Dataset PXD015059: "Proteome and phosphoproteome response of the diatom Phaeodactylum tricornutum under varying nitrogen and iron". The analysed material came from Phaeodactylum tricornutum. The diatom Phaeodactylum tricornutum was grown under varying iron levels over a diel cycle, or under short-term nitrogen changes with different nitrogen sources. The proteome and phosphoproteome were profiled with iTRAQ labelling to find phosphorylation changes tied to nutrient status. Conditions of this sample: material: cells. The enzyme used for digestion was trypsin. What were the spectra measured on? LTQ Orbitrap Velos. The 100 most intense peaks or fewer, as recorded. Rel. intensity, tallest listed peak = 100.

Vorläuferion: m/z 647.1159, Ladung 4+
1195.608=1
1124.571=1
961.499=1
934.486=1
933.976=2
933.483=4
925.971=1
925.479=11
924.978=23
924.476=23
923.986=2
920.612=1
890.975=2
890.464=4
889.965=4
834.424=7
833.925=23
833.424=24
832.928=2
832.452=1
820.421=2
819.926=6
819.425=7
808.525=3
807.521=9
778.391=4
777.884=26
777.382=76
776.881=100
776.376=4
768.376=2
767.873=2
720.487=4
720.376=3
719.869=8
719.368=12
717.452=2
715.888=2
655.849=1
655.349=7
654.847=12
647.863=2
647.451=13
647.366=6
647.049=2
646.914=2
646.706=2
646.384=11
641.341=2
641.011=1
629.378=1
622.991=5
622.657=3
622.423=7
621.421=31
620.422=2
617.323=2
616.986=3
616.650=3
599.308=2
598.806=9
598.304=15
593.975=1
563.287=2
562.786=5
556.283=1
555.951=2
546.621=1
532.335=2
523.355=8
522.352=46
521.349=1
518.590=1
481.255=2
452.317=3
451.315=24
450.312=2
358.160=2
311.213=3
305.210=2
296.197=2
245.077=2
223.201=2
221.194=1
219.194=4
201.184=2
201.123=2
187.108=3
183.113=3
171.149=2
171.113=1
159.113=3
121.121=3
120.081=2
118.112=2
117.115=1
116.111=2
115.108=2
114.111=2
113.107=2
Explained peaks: 451.315: y1 +K[+304.2054] | 522.352: y2 +A | 621.421: y3 +V | 311.213: y3^2 | 720.487: y4 +V | 807.521: y5 +S | 920.612: y6 +L | 532.335: b2 +[+304.2054]-NL | 832.452: b4 +YH | 961.499: b5 +E | 481.255: b5^2 | 1124.571: b6 +Y | 562.786: b6^2 | 1195.608: b7 +A | 598.304: b7^2 | 654.847: b8^2 +L | 719.368: b9^2 +E | 776.881: b10^2 +D | 833.424: b11^2 +I | 889.965: b12^2 +L | 933.483: b13^2 +S | 767.873: b10-H2O^2 | 768.376: b10-NH3^2 | 924.476: b13-H2O^2 | 159.113: int. SV-CO | 171.113: int. VA | 183.113: int. LS-H2O | 187.108: int. SV | 201.123: int. LS | 245.077: int. ED | 358.160: int. LED | 305.210: intact tag | 113.107: reporter ion | 114.111: reporter ion | 115.108: reporter ion | 116.111: reporter ion | 117.115: reporter ion | 118.112: reporter ion | 121.121: reporter ion | 452.317: y1+i | 523.355: y2+i | 563.287: b6^2+i | 598.806: b7^2+i | 599.308: b7^2+2i | 622.423: y3+i | 655.349: b8^2+i | 655.849: b8^2+2i | 719.869: b9^2+i | 720.376: b9^2+2i | 777.382: b10^2+i | 777.884: b10^2+2i | 778.391: b10^2+3i | 808.525: y5+i | 833.925: b11^2+i | 834.424: b11^2+2i | 890.464: b12^2+i | 924.978: b13-H2O^2+i | 925.479: b13-H2O^2+2i
Top candidate: [+304.2054]-NLYHEYALEDILSVVAK[+304.2054], probability 99%
Chemical formula: C105[13C]14H189N27[15N]2O34
Bond coverage: 14 of 16
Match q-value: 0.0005
Source protein: Citrate synthase (PHATRDRAFT_30145, B7G9P5)
Location: 199-215
Residues whose order the peaks leave open: N1-L2, Y3-H4